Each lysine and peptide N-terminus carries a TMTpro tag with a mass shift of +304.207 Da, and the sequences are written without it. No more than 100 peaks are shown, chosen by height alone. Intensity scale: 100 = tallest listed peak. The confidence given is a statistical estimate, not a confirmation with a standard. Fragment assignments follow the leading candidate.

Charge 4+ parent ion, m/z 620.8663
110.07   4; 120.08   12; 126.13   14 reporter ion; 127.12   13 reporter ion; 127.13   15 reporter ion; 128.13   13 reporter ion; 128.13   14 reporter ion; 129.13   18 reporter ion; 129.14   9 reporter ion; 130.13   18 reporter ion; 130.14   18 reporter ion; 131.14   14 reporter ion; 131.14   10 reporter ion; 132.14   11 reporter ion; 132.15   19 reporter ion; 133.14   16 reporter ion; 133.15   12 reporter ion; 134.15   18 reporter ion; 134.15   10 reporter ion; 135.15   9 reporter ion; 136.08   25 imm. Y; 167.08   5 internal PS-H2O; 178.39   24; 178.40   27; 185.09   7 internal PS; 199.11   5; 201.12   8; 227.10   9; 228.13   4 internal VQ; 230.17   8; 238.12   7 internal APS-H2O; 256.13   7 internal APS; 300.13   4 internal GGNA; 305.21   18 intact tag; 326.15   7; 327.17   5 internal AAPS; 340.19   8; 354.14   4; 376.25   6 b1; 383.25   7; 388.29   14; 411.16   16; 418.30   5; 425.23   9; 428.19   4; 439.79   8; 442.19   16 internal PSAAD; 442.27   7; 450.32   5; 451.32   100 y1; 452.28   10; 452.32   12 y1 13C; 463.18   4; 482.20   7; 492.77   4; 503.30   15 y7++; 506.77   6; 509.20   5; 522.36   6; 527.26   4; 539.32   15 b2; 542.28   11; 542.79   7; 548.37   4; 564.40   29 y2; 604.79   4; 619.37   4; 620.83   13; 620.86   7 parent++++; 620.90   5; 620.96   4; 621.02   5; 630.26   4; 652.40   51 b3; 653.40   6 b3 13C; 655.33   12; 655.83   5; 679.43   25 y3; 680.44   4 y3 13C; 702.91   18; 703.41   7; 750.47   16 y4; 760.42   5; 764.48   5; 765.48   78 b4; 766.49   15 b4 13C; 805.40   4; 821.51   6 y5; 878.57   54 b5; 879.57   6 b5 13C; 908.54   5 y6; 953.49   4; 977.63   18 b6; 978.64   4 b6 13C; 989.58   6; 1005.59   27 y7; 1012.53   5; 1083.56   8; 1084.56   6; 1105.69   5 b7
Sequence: AYLLLVQGGNAAPSAADIK (very high, 99%)
Calculated mass: 2479.4296 Da; Bond coverage: 14 of 18; From protein: Large ribosomal subunit protein P2B (RPP2B, P02400); Residues: 6-24; Taxon: Saccharomyces cerevisiae; Neutral mass: 2479.436 Da; Peptide ends: one end was not made by the enzyme

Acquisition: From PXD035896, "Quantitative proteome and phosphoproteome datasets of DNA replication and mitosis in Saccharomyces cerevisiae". Organism: Saccharomyces cerevisiae. Sample conditions: strain: W303; material: cells; genotype: wild type; medium: YEPD (yeast extract, peptone, glucose); method: TMT isobaric labelling. Protein cleavage by trypsin. These are HCD spectra.